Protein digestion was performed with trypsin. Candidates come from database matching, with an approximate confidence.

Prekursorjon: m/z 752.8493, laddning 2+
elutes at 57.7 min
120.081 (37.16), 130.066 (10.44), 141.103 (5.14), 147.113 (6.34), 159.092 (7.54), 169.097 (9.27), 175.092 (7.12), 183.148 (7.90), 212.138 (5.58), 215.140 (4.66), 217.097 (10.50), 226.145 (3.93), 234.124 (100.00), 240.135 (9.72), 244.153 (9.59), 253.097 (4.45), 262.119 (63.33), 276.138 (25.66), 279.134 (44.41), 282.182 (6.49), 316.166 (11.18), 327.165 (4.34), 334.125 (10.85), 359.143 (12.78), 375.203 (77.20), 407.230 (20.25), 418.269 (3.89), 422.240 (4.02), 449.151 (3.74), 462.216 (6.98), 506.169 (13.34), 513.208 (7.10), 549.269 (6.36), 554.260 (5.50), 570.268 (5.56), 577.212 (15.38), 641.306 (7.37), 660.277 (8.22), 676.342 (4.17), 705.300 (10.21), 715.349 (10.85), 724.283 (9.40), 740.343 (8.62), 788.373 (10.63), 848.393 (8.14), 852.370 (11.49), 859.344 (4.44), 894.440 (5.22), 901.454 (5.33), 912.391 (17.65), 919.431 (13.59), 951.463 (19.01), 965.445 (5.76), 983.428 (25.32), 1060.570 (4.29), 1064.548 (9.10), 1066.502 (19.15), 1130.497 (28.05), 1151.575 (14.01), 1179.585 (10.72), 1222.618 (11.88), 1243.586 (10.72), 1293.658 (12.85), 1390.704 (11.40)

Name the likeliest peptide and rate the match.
{"NFLFAGDWM[Oxidation]KPY": "very strong, 98%"}

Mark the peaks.
279.134 y2
407.230 y3
554.260 y4
740.343 y5
912.391 y7
983.428 y8
1130.497 y9
1243.586 y10
262.119 b2
375.203 b3
676.342 y5-64
848.393 y7-64
919.431 y8-64
1066.502 y9-64
1179.585 y10-64
234.124 a2
276.138 int(M[Oxidation]K)
449.151 int(DWM[Oxidation])
462.216 int(WM[Oxidation]K)
506.169 int(GDWM[Oxidation])
120.081 F immonium
159.092 W immonium

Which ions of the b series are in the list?
b2 and b3.